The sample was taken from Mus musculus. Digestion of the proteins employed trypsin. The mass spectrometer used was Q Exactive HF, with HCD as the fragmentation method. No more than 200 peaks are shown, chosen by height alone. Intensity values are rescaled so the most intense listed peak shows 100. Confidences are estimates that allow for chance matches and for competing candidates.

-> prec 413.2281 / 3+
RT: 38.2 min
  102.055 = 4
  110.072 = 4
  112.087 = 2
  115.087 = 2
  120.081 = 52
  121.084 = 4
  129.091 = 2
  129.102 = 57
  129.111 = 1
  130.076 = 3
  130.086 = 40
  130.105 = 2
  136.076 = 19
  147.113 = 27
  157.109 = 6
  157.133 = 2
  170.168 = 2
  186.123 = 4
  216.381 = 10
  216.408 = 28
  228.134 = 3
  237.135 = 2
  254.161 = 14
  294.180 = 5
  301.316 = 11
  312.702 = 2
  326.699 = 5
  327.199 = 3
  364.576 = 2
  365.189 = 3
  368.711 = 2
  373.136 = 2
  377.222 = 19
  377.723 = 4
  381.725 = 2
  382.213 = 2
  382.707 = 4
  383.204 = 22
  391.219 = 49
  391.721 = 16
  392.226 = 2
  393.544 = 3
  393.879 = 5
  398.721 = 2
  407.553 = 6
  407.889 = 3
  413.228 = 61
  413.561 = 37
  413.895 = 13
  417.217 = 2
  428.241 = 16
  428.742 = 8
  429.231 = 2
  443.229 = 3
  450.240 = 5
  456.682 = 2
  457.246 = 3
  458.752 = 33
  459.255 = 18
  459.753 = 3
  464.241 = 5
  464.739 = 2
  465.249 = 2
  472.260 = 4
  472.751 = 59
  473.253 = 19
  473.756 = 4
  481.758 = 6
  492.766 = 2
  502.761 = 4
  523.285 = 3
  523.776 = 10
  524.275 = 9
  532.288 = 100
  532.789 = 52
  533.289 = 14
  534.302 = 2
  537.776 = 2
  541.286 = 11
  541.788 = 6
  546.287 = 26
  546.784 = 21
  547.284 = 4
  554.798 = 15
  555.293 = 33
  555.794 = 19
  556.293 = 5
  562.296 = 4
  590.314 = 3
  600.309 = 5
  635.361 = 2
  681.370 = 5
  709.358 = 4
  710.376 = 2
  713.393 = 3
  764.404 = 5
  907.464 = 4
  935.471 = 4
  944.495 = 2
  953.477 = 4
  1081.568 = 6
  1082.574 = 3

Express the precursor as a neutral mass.
The neutral mass is 1236.662 Da, from (m/z − 1.00728) × 3.

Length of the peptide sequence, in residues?
Number of residues: 9.

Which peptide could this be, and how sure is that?
RPELREYFK, very high

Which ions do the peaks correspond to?
m/z 532.288: y8-H2O^2+
m/z 413.228: precursor^3+
m/z 472.751: b7^2+
m/z 129.102: y1-H2O
m/z 532.789: y8-H2O^2+ iso1
m/z 120.081: imm. F
m/z 391.219: b6^2+
m/z 130.086: y1-NH3
m/z 413.561: precursor^3+ iso1
m/z 147.113: y1
m/z 546.287: b8^2+
m/z 383.204: b3
m/z 546.784: b8^2+ iso1
m/z 136.076: imm. Y
m/z 473.253: b7^2+ iso1
m/z 428.241: y6^2+
m/z 391.721: b6^2+ iso1
m/z 533.289: y8-H2O^2+ iso2
m/z 254.161: b2
m/z 413.895: precursor^3+ iso2
m/z 541.286: y8^2+
m/z 428.742: y6^2+ iso1
m/z 541.788: y8^2+ iso1
m/z 1081.568: y8
m/z 407.553: precursor-NH3^3+
m/z 326.699: b5^2+
m/z 764.404: b6-NH3
m/z 464.241: b7-NH3^2+
m/z 294.180: y2
m/z 562.296: LREY internal
m/z 473.756: b7^2+ iso2
m/z 102.055: imm. E
m/z 547.284: b8^2+ iso2
m/z 121.084: imm. F iso1
m/z 382.707: b6-NH3^2+
m/z 365.189: b3-H2O
m/z 327.199: b5^2+ iso1
m/z 457.246: y3
m/z 1082.574: y8 iso1
m/z 407.889: precursor-NH3^3+ iso1
m/z 537.776: b8-NH3^2+
m/z 635.361: b5-NH3
m/z 237.135: b2-NH3
m/z 944.495: b7
m/z 392.226: b6^2+ iso2
m/z 112.087: imm. R-NH3
m/z 464.739: b7-NH3^2+ iso1
m/z 382.213: b6-H2O^2+
m/z 492.766: y7^2+

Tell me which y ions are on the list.
y1, y2, y3, y6, y7 and y8.

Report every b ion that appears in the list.
b2, b3, b5, b6, b7 and b8.

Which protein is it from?
Long-chain-fatty-acid--CoA ligase 6 (Acsl6, Q91WC3), residues 678 to 686.